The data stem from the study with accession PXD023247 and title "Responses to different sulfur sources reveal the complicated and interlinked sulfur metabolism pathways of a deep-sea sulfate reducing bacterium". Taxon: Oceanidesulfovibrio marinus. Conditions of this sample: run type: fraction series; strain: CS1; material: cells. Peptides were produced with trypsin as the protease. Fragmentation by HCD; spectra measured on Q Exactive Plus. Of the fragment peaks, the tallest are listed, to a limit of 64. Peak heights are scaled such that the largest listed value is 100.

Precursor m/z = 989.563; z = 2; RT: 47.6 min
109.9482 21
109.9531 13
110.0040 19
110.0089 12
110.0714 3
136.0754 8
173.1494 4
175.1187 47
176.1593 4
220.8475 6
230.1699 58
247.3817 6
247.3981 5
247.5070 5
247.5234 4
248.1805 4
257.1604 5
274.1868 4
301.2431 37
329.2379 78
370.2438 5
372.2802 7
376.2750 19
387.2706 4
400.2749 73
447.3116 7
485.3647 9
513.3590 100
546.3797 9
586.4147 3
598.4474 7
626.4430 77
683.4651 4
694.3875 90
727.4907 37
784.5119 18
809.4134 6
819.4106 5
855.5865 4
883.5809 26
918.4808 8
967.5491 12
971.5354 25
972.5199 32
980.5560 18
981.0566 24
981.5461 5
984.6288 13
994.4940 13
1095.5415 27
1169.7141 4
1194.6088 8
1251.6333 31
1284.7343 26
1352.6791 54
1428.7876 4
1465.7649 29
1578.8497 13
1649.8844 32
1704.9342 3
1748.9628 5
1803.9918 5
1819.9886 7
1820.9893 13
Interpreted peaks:
513.3590	b3
694.3875	y6
329.2379	b1
626.4430	b4
400.2749	b2
230.1699	cleaved tag
1352.6791	y13
175.1187	y1
301.2431	a1
727.4907	b5
1649.8844	y16
1251.6333	y12
1465.7649	y14
1095.5415	y10
883.5809	b7
1284.7343	b11
981.0566	prec-NH3^2
980.5560	prec-H2O^2
784.5119	b6
994.4940	y9
984.6288	b8
1578.8497	y15
485.3647	a3
1194.6088	y11
136.0754	Y immonium
598.4474	a4
372.2802	a2
809.4134	y7
1803.9918	b16
257.1604	y2-NH3
370.2438	y3-NH3
274.1868	y2
387.2706	y3
855.5865	a7
1169.7141	b10
1428.7876	b13
1704.9342	b15
What it could be:
* [TMT6plex]-VALITGVTGQDGSYLVR (99%)
Modifications: a TMT 6/10/11-plex tag on the N-terminus
Monoisotopic mass: 1977.1098 Da
Backbone bonds with an ion: 14 of 16
From protein: GDP-mannose 4,6-dehydratase (gmd, A0A6P1ZKI0)
Protein positions: 4-20
Organism: Oceanidesulfovibrio marinus
Residues the ladder does not order: G9-Q10, G12-S13